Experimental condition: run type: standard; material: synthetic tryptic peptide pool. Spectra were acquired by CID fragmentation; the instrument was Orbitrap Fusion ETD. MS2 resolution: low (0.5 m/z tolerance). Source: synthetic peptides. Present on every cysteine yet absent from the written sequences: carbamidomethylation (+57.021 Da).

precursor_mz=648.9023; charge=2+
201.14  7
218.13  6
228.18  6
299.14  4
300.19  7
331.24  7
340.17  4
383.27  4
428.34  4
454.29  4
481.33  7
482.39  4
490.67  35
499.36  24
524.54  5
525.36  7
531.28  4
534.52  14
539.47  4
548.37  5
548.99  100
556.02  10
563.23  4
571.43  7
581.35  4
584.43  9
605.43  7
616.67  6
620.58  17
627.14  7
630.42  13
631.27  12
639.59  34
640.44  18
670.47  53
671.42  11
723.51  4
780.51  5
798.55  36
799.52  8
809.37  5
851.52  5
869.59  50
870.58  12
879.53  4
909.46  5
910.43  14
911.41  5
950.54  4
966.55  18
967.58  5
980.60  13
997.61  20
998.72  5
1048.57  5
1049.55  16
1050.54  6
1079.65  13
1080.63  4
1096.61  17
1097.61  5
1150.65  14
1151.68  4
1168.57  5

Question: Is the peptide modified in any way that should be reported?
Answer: The answer is no.

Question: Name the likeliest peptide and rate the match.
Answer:
1. SIVQAKPLEIAK, very strong

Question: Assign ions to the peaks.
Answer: 218.13 is y2 | 300.19 is b3 | 331.24 is y3 | 428.34 is b4 | 481.33 is b5-H2O | 499.36 is b5 or y9++ | 548.99 is y10++ | 605.43 is y11++ | 639.59 is prec-H2O++ | 670.47 is y6 | 671.42 is y6 isotope | 780.51 is y7-H2O | 798.55 is y7 | 799.52 is y7 isotope | 851.52 is y8-H2O | 869.59 is y8 | 870.58 is y8 isotope | 966.55 is b9 | 967.58 is b9 isotope | 980.60 is y9-NH3 | 997.61 is y9 | 998.72 is y9 isotope | 1079.65 is b10 | 1080.63 is b10 isotope | 1096.61 is y10 | 1097.61 is y10 isotope | 1150.65 is b11 | 1151.68 is b11 isotope

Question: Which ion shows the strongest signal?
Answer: The peak at m/z 548.99 is y10++: the last 10 residues (VQAKPLEIAK), charge 2+.